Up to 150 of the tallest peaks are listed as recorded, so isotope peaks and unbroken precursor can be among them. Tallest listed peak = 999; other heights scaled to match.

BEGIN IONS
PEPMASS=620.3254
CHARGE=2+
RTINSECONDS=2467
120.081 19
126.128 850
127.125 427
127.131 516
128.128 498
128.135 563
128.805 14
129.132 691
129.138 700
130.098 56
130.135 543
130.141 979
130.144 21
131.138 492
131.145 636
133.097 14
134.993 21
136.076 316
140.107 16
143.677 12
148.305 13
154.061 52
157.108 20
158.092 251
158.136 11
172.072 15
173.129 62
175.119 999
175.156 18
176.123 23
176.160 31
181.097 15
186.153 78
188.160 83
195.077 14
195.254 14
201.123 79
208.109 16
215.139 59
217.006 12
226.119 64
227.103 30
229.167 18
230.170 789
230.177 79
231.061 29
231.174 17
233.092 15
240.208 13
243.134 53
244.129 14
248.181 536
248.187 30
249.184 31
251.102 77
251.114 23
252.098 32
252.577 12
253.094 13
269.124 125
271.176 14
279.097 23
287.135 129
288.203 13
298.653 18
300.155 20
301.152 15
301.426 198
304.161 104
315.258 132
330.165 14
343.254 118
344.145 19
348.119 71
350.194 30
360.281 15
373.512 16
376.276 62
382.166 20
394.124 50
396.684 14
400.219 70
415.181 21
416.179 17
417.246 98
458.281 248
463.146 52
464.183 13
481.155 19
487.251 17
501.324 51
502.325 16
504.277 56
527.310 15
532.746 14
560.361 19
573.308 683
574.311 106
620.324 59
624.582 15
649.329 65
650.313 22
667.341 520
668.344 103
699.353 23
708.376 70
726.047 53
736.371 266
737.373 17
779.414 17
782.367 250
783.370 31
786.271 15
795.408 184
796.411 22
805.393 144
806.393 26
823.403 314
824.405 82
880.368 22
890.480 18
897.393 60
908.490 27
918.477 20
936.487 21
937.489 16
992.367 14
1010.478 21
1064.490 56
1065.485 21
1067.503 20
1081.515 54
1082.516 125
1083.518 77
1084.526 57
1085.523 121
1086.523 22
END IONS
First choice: (tmt)-LDDYSLER
Probability correct: 99%
Mods: a TMT 6/10/11-plex tag on the N-terminus; Formula: C51[13C]4H87N12[15N]O19; Precursor error: +1.4 ppm; Backbone bonds with an ion: 7 of 7; Taxon: Mus musculus; Observed mass: 1238.636 Da; Order not shown by the fragments: none
What each peak is: tag reporter at 126.128, tag reporter at 127.125, tag reporter at 127.131, tag reporter at 128.128, tag reporter at 128.135, tag reporter at 129.132, tag reporter at 129.138, tag reporter at 130.135, tag reporter at 130.141, tag reporter at 130.144, tag reporter at 131.138, tag reporter at 131.145, imm. Y at 136.076, y1-H2O at 157.108, y1-NH3 at 158.092, int SL-CO at 173.129, y1 at 175.119, y1 13C at 176.123, int SL at 201.123, int LE-CO at 215.139, cleaved tag at 230.170, int DD at 231.061, cleaved tag 13C at 231.174, int YS-H2O at 233.092, int LE at 243.134, y4-NH3 2+ at 244.129, int YS at 251.102, int DY at 279.097, y2-NH3 at 287.135, y2 at 304.161, a1 at 315.258, int SLE at 330.165, b1 at 343.254, int DDY at 394.124, y3-NH3 at 400.219, y3 at 417.246, b2 at 458.281, int DDYS at 481.155, y4-NH3 at 487.251, y4 at 504.277, b3 at 573.308, b3 13C at 574.311, prec 2+ at 620.324, y5-H2O at 649.329, y5-NH3 at 650.313, y5 at 667.341, y5 13C at 668.344, a4 at 708.376, b4 at 736.371, b4 13C at 737.373, y6 at 782.367, y6 13C at 783.370, a5 at 795.408, a5 13C at 796.411, b5-H2O at 805.393, b5-H2O 13C at 806.393, b5 at 823.403, b5 13C at 824.405, y7-NH3 at 880.368, y7 at 897.393, a6 at 908.490, b6-H2O at 918.477, b6 at 936.487, b6 13C at 937.489

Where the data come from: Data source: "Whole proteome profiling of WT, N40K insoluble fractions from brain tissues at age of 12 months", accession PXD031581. This one is from Mus musculus. Sample details: run type: fraction series; material: hippocampus; time: 12 months of age; extract: RIPA-insoluble fraction (8 M urea, 2% SDS); tmt mix: wild type and N40K transgenic; fraction: 30. Enzyme: trypsin. How were the spectra acquired? On Q Exactive HF, using HCD.